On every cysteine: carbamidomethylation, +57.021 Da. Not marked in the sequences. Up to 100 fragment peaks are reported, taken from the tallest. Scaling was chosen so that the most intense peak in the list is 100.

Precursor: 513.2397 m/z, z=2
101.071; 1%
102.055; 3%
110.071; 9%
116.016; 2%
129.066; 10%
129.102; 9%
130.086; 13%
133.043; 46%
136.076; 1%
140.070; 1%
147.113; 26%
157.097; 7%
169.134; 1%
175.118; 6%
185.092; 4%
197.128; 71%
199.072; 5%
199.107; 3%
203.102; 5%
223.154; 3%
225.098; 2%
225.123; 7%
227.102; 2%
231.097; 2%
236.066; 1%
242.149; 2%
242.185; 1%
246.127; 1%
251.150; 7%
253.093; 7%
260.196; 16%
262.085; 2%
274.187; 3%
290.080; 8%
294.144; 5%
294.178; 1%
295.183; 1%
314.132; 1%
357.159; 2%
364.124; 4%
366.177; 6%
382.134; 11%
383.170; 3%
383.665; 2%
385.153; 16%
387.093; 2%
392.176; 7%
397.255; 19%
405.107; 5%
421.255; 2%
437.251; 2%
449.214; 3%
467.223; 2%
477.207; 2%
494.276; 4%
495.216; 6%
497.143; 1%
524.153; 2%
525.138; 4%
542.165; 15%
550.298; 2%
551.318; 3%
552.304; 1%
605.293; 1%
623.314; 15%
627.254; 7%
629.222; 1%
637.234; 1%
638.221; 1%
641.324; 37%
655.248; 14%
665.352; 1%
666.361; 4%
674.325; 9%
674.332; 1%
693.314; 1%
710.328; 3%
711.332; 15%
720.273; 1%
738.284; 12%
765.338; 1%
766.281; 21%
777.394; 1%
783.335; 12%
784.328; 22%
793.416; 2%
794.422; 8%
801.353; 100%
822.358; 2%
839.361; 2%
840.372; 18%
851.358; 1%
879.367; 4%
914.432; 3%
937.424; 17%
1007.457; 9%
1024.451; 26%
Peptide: [-17.0265]-QICEDHIK (prob. 99%)
PTMs: cyclisation to pyroglutamate on the N-terminus
Chemical formula: C43H68N12O15S
Intensity explained: 69%
Backbone bonds with an ion: 6 of 7
Residues the ladder does not order: E4-D5
Labelled peaks:
m/z 101.071: imm(Q)
m/z 102.055: imm(E)
m/z 110.071: imm(H)
m/z 129.102: y1-H2O+
m/z 130.086: y1-NH3+
m/z 133.043: imm(C(cam))
m/z 147.113: y1+
m/z 197.128: a2+
m/z 223.154: HI-CO internal
m/z 225.098: DH-CO internal
m/z 225.123: b2+
m/z 242.185: y2-H2O+
m/z 251.150: HI internal
m/z 253.093: DH internal
m/z 260.196: y2+
m/z 262.085: CE-CO internal
m/z 290.080: CE internal
m/z 357.159: a3+
m/z 364.124: EDH-H2O internal
m/z 366.177: DHI internal
m/z 382.134: EDH internal
m/z 385.153: b3+
m/z 387.093: CED-H2O internal
m/z 392.176: y6-H2O++
m/z 397.255: y3+
m/z 405.107: CED internal
m/z 449.214: y7-NH3++
m/z 494.276: y4-H2O+
m/z 495.216: EDHI internal
m/z 542.165: CEDH internal
m/z 623.314: y5-H2O+
m/z 629.222: b5+
m/z 641.324: y5+
m/z 738.284: a6+
m/z 766.281: b6+
m/z 784.328: y6-NH3+
m/z 801.353: y6+
m/z 879.367: b7+
m/z 914.432: y7+

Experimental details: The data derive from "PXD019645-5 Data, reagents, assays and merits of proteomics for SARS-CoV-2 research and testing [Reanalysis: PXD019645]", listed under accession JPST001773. The enzyme used for digestion was trypsin. Spectrometer: Orbitrap Fusion Lumos.